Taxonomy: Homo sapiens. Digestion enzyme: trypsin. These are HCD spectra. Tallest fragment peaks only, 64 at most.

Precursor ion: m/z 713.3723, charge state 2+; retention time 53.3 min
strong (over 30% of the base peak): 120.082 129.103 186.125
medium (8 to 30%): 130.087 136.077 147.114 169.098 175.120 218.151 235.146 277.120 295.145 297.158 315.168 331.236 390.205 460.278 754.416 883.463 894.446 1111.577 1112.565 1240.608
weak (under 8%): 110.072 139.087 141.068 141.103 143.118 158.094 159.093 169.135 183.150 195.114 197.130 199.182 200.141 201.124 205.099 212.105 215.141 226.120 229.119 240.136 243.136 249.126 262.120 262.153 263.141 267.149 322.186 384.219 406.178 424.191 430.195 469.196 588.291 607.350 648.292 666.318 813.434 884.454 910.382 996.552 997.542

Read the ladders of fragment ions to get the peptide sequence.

Precursor record: m/z 713.3723 | charge 2+ | neutral mass 1424.730 Da.

y series read C-terminus first; origin at water plus a proton (19.018):
y1 147.114: +128.096 = K
y2 218.151: +71.037 = A
y3 331.236: +113.085 = L/I
y4 460.278: +129.042 = E
y5 607.350: +147.072 = F
y6 754.416: +147.066 = F
y7 883.463: +129.047 = E
y8 996.552: +113.089 = L/I
y9 1111.577: +115.025 = possibly D
y10 1240.608: +129.031 = E
What remains between the final y ion and the whole peptide (MH+)? 185.13 = maybe G + K; order not shown

We read the b series from the N-terminus, starting from a proton (1.007):
b2 186.125: +185.118 = maybe G + K; order not shown
b3 315.168: +129.043 = E
b4 430.195: +115.027 = possibly D

Sequence with mass gaps: (185.118 Da)E(115.027 Da)LEFFELAK. L stands for leucine or isoleucine, which have the same mass.

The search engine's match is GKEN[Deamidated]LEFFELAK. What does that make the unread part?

185.118 = GK (calculated 185.116)
115.027 = N[Deamidated] (calculated 115.027)
The peptide's calculated mass is 1424.719 Da.

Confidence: very high
Labelled peaks: F immonium (120.082), y1-H2O (129.103), y1-NH3 (130.087), y1 (147.114), b2-NH3 (169.098), b2 (186.125), y2-H2O (200.141), y2-NH3 (201.124), internal-LE-CO (215.141), y2 (218.151), internal-N[Deamidated]L (229.119), internal-LE (243.136), internal-EF-CO (249.126), internal-FF-CO (267.149), internal-EF (277.120), internal-FF (295.145), b3-H2O (297.158), b3 (315.168), y3 (331.236), internal-LEF (390.205), internal-EFF-H2O (406.178), internal-EFF (424.191), b4 (430.195), y4 (460.278), y5 (607.350), y6 (754.416), y7 (883.463), y8 (996.552), y9 (1111.577), y10 (1240.608)